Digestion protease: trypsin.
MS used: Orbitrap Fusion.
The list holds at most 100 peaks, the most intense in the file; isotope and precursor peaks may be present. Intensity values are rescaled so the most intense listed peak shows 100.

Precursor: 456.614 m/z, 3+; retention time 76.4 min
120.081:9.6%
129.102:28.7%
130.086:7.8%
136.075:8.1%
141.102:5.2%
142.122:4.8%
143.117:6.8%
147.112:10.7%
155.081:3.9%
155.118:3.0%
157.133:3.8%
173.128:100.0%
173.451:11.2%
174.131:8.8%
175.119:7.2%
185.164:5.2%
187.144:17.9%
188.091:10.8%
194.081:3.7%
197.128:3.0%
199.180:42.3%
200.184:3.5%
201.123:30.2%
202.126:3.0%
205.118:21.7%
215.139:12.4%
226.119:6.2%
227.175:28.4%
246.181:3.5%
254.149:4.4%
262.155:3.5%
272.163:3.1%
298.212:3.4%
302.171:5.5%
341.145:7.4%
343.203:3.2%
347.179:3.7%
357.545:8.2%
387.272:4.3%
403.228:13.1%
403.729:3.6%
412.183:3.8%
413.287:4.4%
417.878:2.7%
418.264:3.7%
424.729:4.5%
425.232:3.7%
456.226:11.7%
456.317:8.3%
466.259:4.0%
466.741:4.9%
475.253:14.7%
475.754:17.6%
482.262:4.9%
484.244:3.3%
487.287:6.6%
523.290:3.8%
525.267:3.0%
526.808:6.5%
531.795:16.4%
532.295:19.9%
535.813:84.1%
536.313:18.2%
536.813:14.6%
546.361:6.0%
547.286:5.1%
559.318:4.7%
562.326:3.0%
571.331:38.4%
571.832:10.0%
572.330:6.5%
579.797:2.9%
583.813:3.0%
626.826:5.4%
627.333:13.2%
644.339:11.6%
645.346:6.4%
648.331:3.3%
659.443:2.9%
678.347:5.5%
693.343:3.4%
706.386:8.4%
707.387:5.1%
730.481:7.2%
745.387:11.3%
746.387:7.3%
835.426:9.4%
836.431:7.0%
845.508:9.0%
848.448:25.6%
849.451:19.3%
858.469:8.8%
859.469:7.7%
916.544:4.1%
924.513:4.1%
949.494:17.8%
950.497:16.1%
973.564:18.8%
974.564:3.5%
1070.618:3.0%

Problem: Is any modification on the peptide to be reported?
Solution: None to report.

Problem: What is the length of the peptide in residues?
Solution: 14 amino acid residues.

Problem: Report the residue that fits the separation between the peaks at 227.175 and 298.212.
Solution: Difference 71.037, in line with alanine (A) (residue mass 71.037).

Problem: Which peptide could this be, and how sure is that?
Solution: LLAPGADAIKATVK - almost certain

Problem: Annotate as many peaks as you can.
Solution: 129.102 (y1-H2O), 130.086 (y1-NH3), 147.112 (y1), 199.180 (a2), 200.184 (a2 13C), 201.123 (y4-NH3 2+), 226.119 (int. APG), 227.175 (b2), 246.181 (y2), 298.212 (b3), 341.145 (int. PGAD), 357.545 (y11 3+), 412.183 (int. PGADA), 418.264 (y4), 487.287 (y10 2+), 525.267 (int. PGADAI), 526.808 (y11-H2O 2+), 535.813 (y11 2+), 536.313 (y11 2+ 13C), 536.813 (y11 2+ 13C2), 546.361 (y5), 562.326 (y12-H2O 2+), 571.331 (y12 2+), 571.832 (y12 2+ 13C), 572.330 (y12 2+ 13C2), 659.443 (y6), 730.481 (y7), 845.508 (y8), 916.544 (y9), 973.564 (y10), 974.564 (y10 13C), 1070.618 (y11)